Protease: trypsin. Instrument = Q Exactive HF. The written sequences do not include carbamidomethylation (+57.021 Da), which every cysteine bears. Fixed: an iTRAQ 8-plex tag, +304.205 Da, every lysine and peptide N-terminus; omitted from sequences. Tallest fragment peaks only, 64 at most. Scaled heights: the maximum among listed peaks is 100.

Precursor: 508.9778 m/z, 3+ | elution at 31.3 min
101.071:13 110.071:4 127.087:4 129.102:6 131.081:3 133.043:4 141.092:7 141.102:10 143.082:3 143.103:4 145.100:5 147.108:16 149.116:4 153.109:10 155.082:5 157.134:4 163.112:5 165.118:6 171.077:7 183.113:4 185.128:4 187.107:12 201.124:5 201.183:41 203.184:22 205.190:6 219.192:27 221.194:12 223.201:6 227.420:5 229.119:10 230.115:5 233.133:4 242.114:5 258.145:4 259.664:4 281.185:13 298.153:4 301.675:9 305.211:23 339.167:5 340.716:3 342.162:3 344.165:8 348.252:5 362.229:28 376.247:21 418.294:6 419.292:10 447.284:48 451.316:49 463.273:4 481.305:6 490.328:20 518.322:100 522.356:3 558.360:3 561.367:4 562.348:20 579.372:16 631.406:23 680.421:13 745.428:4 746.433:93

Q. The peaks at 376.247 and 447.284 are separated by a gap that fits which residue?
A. That is a gap of 71.037, so it matches alanine (A) (residue mass 71.037).

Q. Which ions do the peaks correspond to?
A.
451.316  y1
579.372  y2
680.421  y3
340.716  y3(2+)
376.247  b1
447.284  b2
518.322  b3
631.406  b4
746.433  b5
561.367  y2-18
562.348  y2-17
348.252  a1
419.292  a2
490.328  a3
143.082  internal AA
157.134  internal AI-28
183.113  internal VT-18
185.128  internal AI
201.124  internal VT
229.119  internal ID
101.071  imm. Q
305.211  intact tag

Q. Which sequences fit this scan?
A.
#1 AAAIDVTQK | 0.99

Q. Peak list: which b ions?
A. b1, b2, b3, b4 and b5.

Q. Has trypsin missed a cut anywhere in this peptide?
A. None were missed.

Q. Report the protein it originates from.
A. Apolipoprotein F (LOC102189464, A0A452DNE9), residues 186 to 194.

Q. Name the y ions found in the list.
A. y1, y2 and y3.